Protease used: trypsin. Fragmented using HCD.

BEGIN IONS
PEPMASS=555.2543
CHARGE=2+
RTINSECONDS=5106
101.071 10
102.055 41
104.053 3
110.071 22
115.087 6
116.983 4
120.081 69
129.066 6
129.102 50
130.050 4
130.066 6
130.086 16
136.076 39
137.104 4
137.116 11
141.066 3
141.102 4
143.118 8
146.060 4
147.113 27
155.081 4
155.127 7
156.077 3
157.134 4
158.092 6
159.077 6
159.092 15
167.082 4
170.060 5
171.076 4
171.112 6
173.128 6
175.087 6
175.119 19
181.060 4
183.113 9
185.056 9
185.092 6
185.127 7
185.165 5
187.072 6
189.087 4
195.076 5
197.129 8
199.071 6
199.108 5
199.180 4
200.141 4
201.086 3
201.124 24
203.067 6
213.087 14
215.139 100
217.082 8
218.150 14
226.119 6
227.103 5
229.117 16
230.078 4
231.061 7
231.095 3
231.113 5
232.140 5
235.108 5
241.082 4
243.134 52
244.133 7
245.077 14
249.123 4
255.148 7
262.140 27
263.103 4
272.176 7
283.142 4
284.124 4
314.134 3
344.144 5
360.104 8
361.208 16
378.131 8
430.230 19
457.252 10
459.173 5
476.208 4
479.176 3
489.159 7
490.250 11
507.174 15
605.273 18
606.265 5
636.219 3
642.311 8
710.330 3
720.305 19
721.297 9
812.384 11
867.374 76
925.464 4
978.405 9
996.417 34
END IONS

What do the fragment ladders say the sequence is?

The uncharged mass of the precursor at m/z 555.2543 (2+) is 1108.494 Da.

y ladder from the C-terminus, baseline water + proton = 19.018:
y1 147.113: +128.095 = K
y2 262.140: +115.027 = D
y3 361.208: +99.068 = V
y4 490.250: +129.042 = E
y5 605.273: +115.023 = a mass that would fit D
y6 720.305: +115.032 = D
y7 867.374: +147.069 = F
y8 996.417: +129.043 = E
From the final y ion to the full peptide (MH+): 113.08 = L/I

These steps get as far as LEFD<gap 115.023>EVDK, leaving the gaps open. Leu and Ile weigh the same, so both are written L.

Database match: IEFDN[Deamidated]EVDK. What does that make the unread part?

The gap of 115.023 is N[Deamidated], calculated 115.027.
The peptide's calculated mass is 1108.492 Da.

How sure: 99%
Fragment assignments: 147.113: y1; 262.140: y2; 361.208: y3; 490.250: y4; 605.273: y5; 720.305: y6; 867.374: y7; 996.417: y8; 243.134: b2; 129.102: y1-H2O; 130.086: y1-NH3; 978.405: y8-H2O; 215.139: a2; 201.124: int(EV-CO); 203.067: int(DN[Deamidated]-CO); 217.082: int(N[Deamidated]E-CO); 229.117: int(EV); 231.061: int(DN[Deamidated]); 235.108: int(FD-CO); 245.077: int(N[Deamidated]E); 263.103: int(FD); 344.144: int(N[Deamidated]EV); 360.104: int(DN[Deamidated]E); 378.131: int(FDN[Deamidated]); 459.173: int(DN[Deamidated]EV); 507.174: int(EFDN[Deamidated]); 102.055: Imm-E; 120.081: Imm-F